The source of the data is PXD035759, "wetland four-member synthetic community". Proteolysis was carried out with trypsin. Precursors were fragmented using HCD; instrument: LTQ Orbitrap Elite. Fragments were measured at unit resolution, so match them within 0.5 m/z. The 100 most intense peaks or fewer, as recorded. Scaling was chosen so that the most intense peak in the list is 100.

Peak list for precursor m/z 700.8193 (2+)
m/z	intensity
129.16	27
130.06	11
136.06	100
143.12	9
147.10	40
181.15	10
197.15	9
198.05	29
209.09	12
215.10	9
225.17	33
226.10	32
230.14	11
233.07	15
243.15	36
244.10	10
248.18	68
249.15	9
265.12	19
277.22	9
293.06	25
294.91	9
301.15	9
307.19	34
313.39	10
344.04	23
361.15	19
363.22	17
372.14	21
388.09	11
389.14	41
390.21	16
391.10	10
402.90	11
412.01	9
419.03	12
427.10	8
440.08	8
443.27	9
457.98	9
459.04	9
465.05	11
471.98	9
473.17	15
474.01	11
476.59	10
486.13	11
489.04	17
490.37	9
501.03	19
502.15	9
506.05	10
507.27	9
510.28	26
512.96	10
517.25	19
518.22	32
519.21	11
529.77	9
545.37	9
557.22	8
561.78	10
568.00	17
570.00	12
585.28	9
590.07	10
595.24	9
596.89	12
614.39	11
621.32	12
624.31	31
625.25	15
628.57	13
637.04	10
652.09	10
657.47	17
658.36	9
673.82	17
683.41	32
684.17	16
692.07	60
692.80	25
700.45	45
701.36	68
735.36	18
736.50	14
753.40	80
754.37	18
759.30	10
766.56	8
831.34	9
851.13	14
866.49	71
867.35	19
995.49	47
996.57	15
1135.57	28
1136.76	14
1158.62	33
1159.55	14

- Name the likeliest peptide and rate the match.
  - QNYEIENFDTK, 99%

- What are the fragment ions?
  147.10 is y1, 248.18 is y2, 363.22 is y3, 510.28 is y4, 624.31 is y5, 753.40 is y6, 866.49 is y7, 995.49 is y8, 1158.62 is y9, 637.04 is y10^2, 243.15 is b2, 129.16 is y1-H2O, 230.14 is y2-H2O, 735.36 is y6-H2O, 225.17 is b2-H2O, 388.09 is b3-H2O, 389.14 is b3-NH3, 517.25 is b4-H2O, 518.22 is b4-NH3, 215.10 is a2, 692.07 is precursor-H2O^2, 136.06 is immonium Y, 519.21 is b4-NH3 M+1, 625.25 is y5 M+1, 754.37 is y6 M+1, 867.35 is y7 M+1, 996.57 is y8 M+1, 1159.55 is y9 M+1

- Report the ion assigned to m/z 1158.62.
  What appears at m/z 1158.62 is y9, namely the last 9 residues (YEIENFDTK), charge 1+.

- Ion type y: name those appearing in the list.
  y1, y2, y3, y4, y5, y6, y7, y8, y9 and y10.